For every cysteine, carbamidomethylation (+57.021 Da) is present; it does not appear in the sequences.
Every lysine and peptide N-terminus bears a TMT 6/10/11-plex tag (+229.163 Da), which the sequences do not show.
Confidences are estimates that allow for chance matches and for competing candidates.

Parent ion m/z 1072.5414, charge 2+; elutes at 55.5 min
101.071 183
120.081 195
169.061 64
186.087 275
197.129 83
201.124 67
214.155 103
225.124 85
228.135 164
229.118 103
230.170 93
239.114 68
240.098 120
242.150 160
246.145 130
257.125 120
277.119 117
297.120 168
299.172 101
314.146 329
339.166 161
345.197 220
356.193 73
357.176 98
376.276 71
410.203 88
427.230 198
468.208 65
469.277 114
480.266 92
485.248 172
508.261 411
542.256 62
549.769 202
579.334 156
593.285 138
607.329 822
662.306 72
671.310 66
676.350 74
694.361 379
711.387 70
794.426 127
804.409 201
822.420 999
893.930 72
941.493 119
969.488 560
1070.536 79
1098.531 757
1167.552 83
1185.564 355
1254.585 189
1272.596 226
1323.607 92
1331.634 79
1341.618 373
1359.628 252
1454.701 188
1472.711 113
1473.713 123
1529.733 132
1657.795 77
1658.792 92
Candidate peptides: {"DYVSQFESSSLGQQLNL": "98%"}
Formula: C91[13C]4H147N22[15N]O33
Calculated mass: 2143.0636 Da
Precursor mass error: +2.2 ppm
Protein: Apolipoprotein A-I (Apoa1, Q00623)
Position in protein: 51-67
Taxon: Mus musculus
Measured neutral mass: 2143.068 Da
Stretches of unproven order: Q14-L15, N16-L17
Peak annotations: 101.071: Imm-Q | 120.081: Imm-F | 186.087: internal GQ | 201.124: internal SL | 214.155: internal QL-CO | 228.135: y2-H2O | 229.118: y2-NH3 | 230.170: whole tag | 242.150: internal QL | 246.145: y2 | 257.125: internal QQ | 277.119: internal FE | 299.172: internal LGQ | 314.146: internal GQQ | 345.197: b1 | 356.193: internal QLN | 427.230: internal LGQQ | 469.277: y4-H2O | 480.266: a2 | 508.261: b2 | 579.334: a3 | 607.329: b3 | 676.350: b4-H2O | 694.361: b4 | 794.426: a5 | 804.409: b5-H2O | 822.420: b5 | 941.493: a6 | 969.488: b6 | 1070.536: a7 | 1098.531: b7 | 1167.552: b8-H2O | 1185.564: b8 | 1254.585: b9-H2O | 1272.596: b9 | 1331.634: a10 | 1341.618: b10-H2O | 1359.628: b10 | 1454.701: b11-H2O | 1472.711: b11 | 1473.713: b11 iso1 | 1529.733: b12 | 1657.795: b13 | 1658.792: b13 iso1

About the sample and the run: Taxonomy: Mus musculus. Experimental condition: strain: NOD; fraction: HiRIEF fraction 01. Digestion of the proteins employed trypsin. Spectra were recorded on Q Exactive HF using HCD fragmentation.